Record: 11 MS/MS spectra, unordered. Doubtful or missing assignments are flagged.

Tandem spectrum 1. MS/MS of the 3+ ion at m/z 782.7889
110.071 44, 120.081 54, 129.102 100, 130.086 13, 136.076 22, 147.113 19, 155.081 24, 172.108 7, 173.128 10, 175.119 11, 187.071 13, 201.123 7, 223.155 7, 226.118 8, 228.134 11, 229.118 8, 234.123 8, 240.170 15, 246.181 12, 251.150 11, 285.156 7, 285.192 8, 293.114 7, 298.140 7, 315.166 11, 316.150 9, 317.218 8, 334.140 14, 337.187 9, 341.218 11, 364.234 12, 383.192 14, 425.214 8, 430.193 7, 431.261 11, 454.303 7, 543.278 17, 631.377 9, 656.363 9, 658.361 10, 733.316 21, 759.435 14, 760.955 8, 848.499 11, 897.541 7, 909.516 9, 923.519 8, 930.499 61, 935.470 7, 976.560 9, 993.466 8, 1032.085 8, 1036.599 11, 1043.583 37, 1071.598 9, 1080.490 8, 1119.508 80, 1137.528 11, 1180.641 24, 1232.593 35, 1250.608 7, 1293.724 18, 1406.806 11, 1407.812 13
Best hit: unidentified

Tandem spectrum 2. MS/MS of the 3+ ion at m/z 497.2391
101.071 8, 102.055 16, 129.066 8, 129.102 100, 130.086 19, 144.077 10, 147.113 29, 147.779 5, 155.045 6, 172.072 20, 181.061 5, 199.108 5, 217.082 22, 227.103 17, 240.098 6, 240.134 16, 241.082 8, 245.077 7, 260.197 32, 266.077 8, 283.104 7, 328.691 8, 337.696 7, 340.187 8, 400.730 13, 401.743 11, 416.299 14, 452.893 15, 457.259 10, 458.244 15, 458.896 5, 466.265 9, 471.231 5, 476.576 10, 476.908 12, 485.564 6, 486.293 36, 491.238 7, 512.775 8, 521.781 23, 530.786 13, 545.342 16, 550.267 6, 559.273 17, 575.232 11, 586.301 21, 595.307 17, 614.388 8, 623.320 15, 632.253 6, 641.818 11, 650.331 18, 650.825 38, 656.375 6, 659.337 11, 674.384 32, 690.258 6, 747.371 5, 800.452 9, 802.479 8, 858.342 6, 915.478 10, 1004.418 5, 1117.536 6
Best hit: DEKSDN(deam)GEKPEIK
Conf.: confident, 99%
Alternatives: -
PTMs: deamidation on N6; Cleavages seen: 9 of 12
Labelled peaks: [(147.113, "y1 +K"), (260.197, "y2 +I"), (486.293, "y4 +PE"), (614.388, "y5 +K"), (800.452, "y7 +GE"), (400.730, "y7^2"), (915.478, "y8 +N(deam)"), (458.244, "y8^2"), (1117.536, "y10 +SD"), (559.273, "y10^2"), (623.320, "y11^2 +K"), (458.896, "y12^3 +E"), (245.077, "b2 +DE"), (575.232, "b5 +KSD"), (690.258, "b6 +N(deam)"), (1004.418, "b9 +GEK"), (129.102, "y1-H2O"), (130.086, "y1-NH3"), (550.267, "y10-H2O^2"), (217.082, "a2"), (491.238, "precursor-H2O^3"), (340.187, "int(PEI)"), (102.055, "imm E")]

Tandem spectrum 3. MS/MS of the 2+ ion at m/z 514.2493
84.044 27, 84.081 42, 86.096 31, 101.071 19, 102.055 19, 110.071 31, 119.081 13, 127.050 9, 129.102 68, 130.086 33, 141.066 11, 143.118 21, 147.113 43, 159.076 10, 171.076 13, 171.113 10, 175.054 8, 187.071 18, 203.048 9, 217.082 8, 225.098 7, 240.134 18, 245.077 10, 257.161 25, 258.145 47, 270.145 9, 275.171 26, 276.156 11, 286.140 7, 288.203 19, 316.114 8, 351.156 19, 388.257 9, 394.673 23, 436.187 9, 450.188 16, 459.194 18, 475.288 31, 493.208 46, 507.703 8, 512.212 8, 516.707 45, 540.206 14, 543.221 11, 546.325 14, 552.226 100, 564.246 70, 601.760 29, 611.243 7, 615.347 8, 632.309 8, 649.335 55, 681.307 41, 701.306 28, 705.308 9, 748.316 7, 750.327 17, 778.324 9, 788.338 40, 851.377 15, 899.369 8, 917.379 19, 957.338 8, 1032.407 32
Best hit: (ac)-KS(ph)NTSIQK
Conf.: fairly confident, 90%
Alternatives: -
PTMs: acetylation on the N-terminus and phosphorylation on S2; Cleavages seen: 5 of 7
Labelled peaks: [(147.113, "y1 +K"), (275.171, "y2 +Q"), (388.257, "y3 +I"), (475.288, "y4 +S"), (171.113, "b1 +(ac)-K"), (129.102, "y1-H2O"), (130.086, "y1-NH3"), (257.161, "y2-H2O"), (258.145, "y2-NH3"), (240.134, "b2-H3PO4"), (143.118, "a1"), (84.044, "imm Q-NH3"), (84.081, "imm K-NH3"), (86.096, "imm L/I"), (101.071, "imm Q")]

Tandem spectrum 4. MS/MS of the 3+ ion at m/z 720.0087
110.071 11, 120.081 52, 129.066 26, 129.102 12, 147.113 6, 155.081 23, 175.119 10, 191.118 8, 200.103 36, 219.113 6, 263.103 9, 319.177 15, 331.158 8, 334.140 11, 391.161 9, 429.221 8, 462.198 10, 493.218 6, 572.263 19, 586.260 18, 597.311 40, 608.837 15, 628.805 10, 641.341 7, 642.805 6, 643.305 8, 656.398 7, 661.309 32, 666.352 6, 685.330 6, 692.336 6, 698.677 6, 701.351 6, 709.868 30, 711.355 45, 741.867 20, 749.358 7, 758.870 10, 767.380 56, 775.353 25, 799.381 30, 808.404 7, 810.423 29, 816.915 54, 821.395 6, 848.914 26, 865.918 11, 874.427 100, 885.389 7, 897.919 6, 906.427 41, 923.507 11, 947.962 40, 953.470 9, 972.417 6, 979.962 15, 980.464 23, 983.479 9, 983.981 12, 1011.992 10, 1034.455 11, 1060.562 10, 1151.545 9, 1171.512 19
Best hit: AGAFDVDSDRHLVNPANGM(ox)R
Conf.: confident, 99%
Alternatives: -
PTMs: oxidation on M19; Cleavages seen: 13 of 19
Labelled peaks: [(175.119, "y1 +R"), (493.218, "y4 +NGM(ox)"), (661.309, "y6 +PA"), (331.158, "y6^2"), (775.353, "y7 +N"), (874.427, "y8 +V"), (741.867, "y13^2"), (799.381, "y14^2 +D"), (848.914, "y15^2 +V"), (906.427, "y16^2 +D"), (979.962, "y17^2 +F"), (129.066, "b2 +AG"), (200.103, "b3 +A"), (462.198, "b5 +FD"), (1034.455, "b10"), (1171.512, "b11 +H"), (586.260, "b11^2"), (642.805, "b12^2 +L"), (692.336, "b13^2 +V"), (749.358, "b14^2 +N"), (429.221, "y4-CH4SO"), (597.311, "y6-CH4SO"), (711.355, "y7-CH4SO"), (810.423, "y8-CH4SO"), (923.507, "y9-CH4SO"), (1060.562, "y10-CH4SO"), (709.868, "y13-CH4SO^2"), (767.380, "y14-CH4SO^2"), (816.915, "y15-CH4SO^2"), (897.919, "y16-NH3^2"), (947.962, "y17-CH4SO^2"), (698.677, "precursor-CH4SO^3"), (191.118, "int(AF-CO)"), (219.113, "int(AF)"), (263.103, "int(FD)"), (334.140, "int(AFD)"), (391.161, "int(GAFD)"), (110.071, "imm H"), (120.081, "imm F"), (643.305, "b12^2 iso1"), (980.464, "y17^2 iso1")]

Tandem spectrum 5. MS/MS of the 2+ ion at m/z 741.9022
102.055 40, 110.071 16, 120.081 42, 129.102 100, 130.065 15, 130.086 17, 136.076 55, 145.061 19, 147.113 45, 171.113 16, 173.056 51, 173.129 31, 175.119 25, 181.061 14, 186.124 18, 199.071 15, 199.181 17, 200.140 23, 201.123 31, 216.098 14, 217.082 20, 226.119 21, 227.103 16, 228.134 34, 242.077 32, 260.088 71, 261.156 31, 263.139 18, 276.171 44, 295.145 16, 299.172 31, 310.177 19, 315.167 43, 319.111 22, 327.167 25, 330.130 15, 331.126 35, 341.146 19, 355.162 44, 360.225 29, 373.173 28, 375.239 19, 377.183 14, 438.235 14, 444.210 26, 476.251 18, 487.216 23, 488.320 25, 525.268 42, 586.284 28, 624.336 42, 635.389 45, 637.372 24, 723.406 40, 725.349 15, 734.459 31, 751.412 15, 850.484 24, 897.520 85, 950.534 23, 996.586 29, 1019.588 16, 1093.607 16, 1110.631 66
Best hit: (ac)-ESINVYVFKVNK at M+1
Conf.: confident, 98%
Alternatives: -
PTMs: acetylation on the N-terminus; Cleavages seen: 9 of 11
Labelled peaks: [(147.113, "y1 +K"), (261.156, "y2 +N"), (360.225, "y3 +V"), (488.320, "y4 +K"), (635.389, "y5 +F"), (734.459, "y6 +V"), (897.520, "y7 +Y"), (996.586, "y8 +V"), (1110.631, "y9 +N"), (129.102, "y1-H2O"), (130.086, "y1-NH3"), (1093.607, "y9-NH3"), (315.167, "int(SIN)"), (375.239, "int(VFK)"), (377.183, "int(NVY)"), (476.251, "int(NVYV)"), (102.055, "imm E"), (120.081, "imm F"), (136.076, "imm Y")]

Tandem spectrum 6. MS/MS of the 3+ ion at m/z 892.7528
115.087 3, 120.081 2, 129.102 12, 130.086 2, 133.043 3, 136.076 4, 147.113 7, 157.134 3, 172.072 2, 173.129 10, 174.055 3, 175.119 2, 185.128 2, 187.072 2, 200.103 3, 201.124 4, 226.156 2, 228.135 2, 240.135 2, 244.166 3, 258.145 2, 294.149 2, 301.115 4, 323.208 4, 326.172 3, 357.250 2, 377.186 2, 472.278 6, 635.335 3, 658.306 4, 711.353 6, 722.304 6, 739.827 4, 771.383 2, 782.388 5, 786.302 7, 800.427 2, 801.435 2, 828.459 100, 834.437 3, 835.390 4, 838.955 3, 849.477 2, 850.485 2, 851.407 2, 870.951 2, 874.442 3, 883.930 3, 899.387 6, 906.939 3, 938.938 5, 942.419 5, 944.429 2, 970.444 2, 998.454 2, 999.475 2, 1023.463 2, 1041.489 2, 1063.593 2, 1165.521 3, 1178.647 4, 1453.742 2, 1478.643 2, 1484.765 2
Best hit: no peptide assigned

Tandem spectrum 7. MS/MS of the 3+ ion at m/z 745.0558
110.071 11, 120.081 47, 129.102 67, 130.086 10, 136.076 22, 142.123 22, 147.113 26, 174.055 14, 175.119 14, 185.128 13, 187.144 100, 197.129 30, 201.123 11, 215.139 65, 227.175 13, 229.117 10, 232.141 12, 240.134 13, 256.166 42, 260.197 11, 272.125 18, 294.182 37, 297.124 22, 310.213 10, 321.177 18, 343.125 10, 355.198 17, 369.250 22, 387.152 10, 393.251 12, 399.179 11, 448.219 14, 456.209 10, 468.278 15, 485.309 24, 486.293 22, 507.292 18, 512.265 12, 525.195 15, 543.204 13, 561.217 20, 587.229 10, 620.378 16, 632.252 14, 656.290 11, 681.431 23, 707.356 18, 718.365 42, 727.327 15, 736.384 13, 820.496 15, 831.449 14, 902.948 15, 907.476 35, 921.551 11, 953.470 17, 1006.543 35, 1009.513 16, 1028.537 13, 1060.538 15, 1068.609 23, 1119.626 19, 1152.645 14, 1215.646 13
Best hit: ITLTSDEEKM(ox)FTSLINVFK at M+1
Conf.: confident, 99%
Alternatives: -
PTMs: oxidation on M10; Cleavages seen: 9 of 18
Labelled peaks: [(147.113, "y1 +K"), (294.182, "y2 +F"), (393.251, "y3 +V"), (197.129, "y3^2"), (507.292, "y4 +N"), (620.378, "y5 +I"), (820.496, "y7 +SL"), (1068.609, "y9 +FT"), (1215.646, "y10 +M(ox)"), (1009.513, "y17^2"), (215.139, "b2 +IT"), (129.102, "y1-H2O"), (130.086, "y1-NH3"), (310.213, "b3-H2O"), (187.144, "a2"), (120.081, "imm F")]

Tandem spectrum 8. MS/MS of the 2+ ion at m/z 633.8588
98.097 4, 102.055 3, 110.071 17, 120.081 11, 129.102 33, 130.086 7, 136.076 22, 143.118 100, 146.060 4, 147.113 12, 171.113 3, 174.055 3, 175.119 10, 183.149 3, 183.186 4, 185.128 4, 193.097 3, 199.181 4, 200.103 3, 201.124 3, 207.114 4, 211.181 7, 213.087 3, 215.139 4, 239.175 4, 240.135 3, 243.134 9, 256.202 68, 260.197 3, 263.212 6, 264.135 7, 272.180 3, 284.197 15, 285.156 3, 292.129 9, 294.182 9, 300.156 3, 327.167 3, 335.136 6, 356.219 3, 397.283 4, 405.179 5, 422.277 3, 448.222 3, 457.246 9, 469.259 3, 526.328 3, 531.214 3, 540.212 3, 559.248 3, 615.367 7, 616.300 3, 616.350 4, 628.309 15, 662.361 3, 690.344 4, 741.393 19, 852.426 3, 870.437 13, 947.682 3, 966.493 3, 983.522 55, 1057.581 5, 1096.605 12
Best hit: unassigned

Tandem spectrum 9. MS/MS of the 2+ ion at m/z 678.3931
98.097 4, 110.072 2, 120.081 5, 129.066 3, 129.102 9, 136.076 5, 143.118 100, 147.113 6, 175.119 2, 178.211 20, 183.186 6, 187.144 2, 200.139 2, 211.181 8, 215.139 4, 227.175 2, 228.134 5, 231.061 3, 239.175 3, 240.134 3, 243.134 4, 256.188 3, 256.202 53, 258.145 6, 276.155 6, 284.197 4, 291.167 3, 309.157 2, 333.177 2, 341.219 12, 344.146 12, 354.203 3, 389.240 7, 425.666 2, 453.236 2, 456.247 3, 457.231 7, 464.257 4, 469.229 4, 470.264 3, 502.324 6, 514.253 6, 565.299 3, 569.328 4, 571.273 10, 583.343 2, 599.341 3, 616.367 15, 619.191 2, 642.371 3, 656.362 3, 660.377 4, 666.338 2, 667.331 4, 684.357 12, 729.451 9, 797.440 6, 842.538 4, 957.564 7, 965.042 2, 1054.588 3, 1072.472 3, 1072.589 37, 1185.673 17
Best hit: (ac)-KLN(deam)EVLLKLDQ
Conf.: fairly confident, 95%
Alternatives: -
PTMs: acetylation on the N-terminus and deamidation on N3; Cleavages seen: 5 of 10
Labelled peaks: [(616.367, "y5"), (729.451, "y6 +L"), (957.564, "y8 +EV"), (1072.589, "y9 +N(deam)"), (1185.673, "y10 +L"), (284.197, "b2 +(ac)-KL"), (129.066, "y1-H2O"), (599.341, "y5-NH3"), (1054.588, "y9-H2O"), (143.118, "a1"), (256.202, "a2"), (227.175, "int(LL)"), (344.146, "int(N(deam)EV)"), (457.231, "int(LN(deam)EV)")]

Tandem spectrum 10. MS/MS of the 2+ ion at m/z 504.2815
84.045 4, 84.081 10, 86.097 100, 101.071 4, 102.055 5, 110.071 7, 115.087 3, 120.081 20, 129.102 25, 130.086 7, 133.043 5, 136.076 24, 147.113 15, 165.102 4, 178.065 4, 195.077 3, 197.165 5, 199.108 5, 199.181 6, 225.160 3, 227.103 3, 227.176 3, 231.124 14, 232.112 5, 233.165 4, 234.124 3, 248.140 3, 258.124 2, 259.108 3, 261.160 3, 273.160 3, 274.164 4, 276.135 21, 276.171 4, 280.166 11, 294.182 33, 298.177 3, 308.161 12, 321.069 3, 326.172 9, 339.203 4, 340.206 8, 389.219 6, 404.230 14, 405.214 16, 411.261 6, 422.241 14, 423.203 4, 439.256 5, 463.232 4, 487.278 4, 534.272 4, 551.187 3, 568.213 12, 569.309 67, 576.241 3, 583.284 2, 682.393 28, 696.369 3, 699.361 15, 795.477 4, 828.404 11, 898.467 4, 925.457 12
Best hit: (pyro)-ETLLFQFK
Conf.: confident, 99%
Alternatives: -
PTMs: cyclisation to pyroglutamate on the N-terminus; Cleavages seen: 6 of 7
Labelled peaks: [(147.113, "y1 +K"), (294.182, "y2 +F"), (422.241, "y3 +Q"), (569.309, "y4 +F"), (682.393, "y5 +L"), (795.477, "y6 +L"), (326.172, "b3 +(pyro)-ETL"), (439.256, "b4 +L"), (129.102, "y1-H2O"), (130.086, "y1-NH3"), (276.171, "y2-H2O"), (404.230, "y3-H2O"), (405.214, "y3-NH3"), (195.077, "b2-H2O"), (308.161, "b3-H2O"), (696.369, "b6-H2O"), (84.045, "a1"), (298.177, "a3"), (411.261, "a4"), (199.181, "int(LL-CO)"), (227.176, "int(LL)"), (233.165, "int(LF-CO)"), (248.140, "int(FQ-CO)"), (261.160, "int(LF)"), (276.135, "int(FQ)"), (389.219, "int(LFQ)"), (423.203, "int(FQF)"), (84.081, "imm K-NH3"), (86.097, "imm L/I"), (101.071, "imm Q"), (102.055, "imm E"), (120.081, "imm F")]

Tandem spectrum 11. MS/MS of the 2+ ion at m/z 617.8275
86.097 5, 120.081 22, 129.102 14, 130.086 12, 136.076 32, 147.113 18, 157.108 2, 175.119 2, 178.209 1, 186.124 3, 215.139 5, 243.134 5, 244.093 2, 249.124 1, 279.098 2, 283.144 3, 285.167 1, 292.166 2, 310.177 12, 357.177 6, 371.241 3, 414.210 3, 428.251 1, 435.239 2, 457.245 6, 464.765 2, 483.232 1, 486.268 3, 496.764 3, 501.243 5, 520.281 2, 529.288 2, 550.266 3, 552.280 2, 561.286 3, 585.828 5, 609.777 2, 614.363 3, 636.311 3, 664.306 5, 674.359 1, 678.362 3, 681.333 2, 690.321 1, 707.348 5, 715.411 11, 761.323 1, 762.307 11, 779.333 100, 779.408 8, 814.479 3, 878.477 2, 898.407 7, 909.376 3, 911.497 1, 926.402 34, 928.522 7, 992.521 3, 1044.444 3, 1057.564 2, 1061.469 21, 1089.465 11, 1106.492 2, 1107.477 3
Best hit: unassigned

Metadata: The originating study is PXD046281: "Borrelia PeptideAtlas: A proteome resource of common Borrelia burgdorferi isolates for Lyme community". The sample comes from Borreliella burgdorferi. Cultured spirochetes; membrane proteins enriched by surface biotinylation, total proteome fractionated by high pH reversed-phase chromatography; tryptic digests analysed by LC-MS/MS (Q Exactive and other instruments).